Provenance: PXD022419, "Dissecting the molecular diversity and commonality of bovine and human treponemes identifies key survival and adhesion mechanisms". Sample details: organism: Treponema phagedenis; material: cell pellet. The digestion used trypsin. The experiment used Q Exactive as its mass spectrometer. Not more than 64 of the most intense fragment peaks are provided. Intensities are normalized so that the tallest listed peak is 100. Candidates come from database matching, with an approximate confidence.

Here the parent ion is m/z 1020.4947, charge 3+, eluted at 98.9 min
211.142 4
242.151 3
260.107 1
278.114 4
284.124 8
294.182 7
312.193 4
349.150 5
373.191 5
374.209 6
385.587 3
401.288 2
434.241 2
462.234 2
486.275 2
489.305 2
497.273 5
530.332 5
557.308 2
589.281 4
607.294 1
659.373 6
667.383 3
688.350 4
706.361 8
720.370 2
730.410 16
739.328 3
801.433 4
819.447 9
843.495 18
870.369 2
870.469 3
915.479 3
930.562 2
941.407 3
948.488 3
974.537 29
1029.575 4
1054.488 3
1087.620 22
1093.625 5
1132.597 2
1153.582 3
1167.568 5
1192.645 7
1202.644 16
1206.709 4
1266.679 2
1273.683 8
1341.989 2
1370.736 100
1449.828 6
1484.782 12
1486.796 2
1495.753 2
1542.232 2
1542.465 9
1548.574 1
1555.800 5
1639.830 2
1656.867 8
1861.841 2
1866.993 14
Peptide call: GGYAIPAYNFNNM[Oxidation]EQLQAIIQAC[Carbamidomethyl]VETK [tentative]
Peak labels:
ion	m/z
b3-H2O	260.11
b3	278.11
b4	349.15
a5	434.24
b5	462.23
y8	948.49
b10	1054.49
y10	1132.60
y13-NH3	1484.78
Likely also present: FIDTIATAIYAGLSITQLK (2+), giving y4 489.31, y9 930.56, y10 1093.63, y11 1206.71, y14 1449.83